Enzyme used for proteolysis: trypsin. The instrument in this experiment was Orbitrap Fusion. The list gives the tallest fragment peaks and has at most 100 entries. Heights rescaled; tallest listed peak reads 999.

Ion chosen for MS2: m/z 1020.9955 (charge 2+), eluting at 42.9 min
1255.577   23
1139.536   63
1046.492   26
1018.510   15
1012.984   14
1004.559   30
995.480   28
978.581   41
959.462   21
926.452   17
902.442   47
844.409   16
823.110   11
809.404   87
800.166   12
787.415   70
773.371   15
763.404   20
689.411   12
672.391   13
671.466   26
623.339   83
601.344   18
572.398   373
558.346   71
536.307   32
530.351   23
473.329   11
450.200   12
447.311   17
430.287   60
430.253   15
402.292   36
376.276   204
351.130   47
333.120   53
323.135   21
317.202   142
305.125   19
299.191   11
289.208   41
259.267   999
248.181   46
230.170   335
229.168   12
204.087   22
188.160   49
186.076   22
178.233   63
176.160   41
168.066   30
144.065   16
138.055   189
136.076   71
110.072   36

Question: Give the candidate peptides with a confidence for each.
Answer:
1) [TMT6plex]-SIQNDDGSWGESC[Carbamidomethyl]K[TMT6plex], probability 90%

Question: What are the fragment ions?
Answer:
- 376.28: y1
- 536.31: y2
- 623.34: y3
- 809.40: y5
- 995.48: y6
- 1139.54: y8
- 317.20: b1
- 430.29: b2
- 558.35: b3
- 672.39: b4
- 787.42: b5
- 902.44: b6
- 959.46: b7
- 1046.49: b8
- 289.21: a1
- 402.29: a2
- 530.35: a3
- 230.17: intact tag